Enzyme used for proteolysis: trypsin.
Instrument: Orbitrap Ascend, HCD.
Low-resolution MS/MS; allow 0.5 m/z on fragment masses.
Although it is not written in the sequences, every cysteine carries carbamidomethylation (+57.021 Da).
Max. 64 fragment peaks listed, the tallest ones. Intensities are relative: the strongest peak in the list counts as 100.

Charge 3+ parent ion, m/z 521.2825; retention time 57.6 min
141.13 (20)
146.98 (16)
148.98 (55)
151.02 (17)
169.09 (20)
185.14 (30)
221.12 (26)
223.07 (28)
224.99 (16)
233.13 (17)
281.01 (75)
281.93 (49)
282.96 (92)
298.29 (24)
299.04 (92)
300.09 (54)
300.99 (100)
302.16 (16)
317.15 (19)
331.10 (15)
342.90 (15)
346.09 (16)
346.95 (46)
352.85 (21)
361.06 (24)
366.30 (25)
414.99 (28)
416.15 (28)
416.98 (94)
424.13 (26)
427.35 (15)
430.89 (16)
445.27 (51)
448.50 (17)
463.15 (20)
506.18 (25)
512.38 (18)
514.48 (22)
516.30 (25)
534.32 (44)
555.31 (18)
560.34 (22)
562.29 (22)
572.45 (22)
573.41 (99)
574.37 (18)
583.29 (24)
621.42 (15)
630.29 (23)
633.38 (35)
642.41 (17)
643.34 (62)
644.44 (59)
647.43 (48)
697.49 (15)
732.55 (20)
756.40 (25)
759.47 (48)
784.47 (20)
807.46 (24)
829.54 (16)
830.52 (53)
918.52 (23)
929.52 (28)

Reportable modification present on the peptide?
Yes; a heavy SILAC label on R15.

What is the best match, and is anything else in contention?
1. APVEHVVADAGAFLR[Label:13C(6)15N(4)] (0.99)

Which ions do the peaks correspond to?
{"573.41": "y5", "644.44": "y6", "830.52": "y8", "445.27": "y3", "759.47": "y7", "534.32": "b5", "633.38": "b6", "185.14": "y1", "929.52": "y9", "516.30": "y4 or b5-H2O", "298.29": "y2", "583.29": "y11^2", "918.52": "b9", "732.55": "b7", "141.13": "a2", "169.09": "b2", "574.37": "y5+i", "697.49": "y13^2", "427.35": "y3-H2O"}

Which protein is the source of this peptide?
RNA-binding protein NOB1 (NOB1, Q9ULX3), residues 2 to 16.

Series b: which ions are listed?
b2, b5, b6, b7 and b9.